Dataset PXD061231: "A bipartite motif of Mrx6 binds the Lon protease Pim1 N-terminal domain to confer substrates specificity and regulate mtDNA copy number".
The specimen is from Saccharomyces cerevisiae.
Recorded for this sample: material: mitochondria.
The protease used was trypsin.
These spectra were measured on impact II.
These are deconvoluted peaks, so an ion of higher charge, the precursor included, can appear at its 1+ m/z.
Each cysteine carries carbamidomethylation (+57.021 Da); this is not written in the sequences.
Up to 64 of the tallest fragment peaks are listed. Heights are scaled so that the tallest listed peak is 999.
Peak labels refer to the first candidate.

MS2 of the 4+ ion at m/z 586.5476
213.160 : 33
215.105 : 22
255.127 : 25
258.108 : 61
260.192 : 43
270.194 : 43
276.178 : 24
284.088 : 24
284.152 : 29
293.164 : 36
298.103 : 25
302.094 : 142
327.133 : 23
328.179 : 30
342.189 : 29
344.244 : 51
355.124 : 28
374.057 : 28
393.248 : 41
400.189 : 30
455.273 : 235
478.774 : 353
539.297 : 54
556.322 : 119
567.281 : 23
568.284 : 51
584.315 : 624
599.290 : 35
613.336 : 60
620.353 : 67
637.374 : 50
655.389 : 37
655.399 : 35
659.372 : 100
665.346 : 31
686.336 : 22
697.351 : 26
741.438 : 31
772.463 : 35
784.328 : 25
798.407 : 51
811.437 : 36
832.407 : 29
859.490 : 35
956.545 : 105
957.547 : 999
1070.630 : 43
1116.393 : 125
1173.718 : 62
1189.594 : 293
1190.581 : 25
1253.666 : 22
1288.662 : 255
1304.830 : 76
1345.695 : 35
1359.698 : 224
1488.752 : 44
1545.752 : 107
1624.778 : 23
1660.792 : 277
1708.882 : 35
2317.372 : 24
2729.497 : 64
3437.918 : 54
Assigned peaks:
393.248,y3+ +VFK
556.322,y4+ +Y
613.336,y5+ +G
741.438,y6+ +K
1189.594,y10+
1288.662,y11+ +V
1359.698,y12+ +A
1488.752,y13+ +E
1545.752,y14+ +G
1660.792,y15+ +D
270.194,b2+ +RI
455.273,b4+ +GQ
584.315,b5+ +E
342.189,b6++ +V
798.407,b7+ +D
567.281,b5-NH3+
284.152,b5-NH3++
215.105,int VD
258.108,int QE
Candidates:
1. RIGQEVDGEAVGDEFKGYVFK	very high
Mods: none | Chemical formula: C105H159N27O34 | Precursor error: +3.0 ppm | Bonds covered: 13 of 20 | Source protein: Small ribosomal subunit protein eS6A (RPS6A, P0CX37) | Residues: 31-51 | Species: Saccharomyces cerevisiae | Measured neutral mass: 2342.161 Da | Residues the ladder does not order: R1-I2, G3-Q4, G12-F15, V19-K21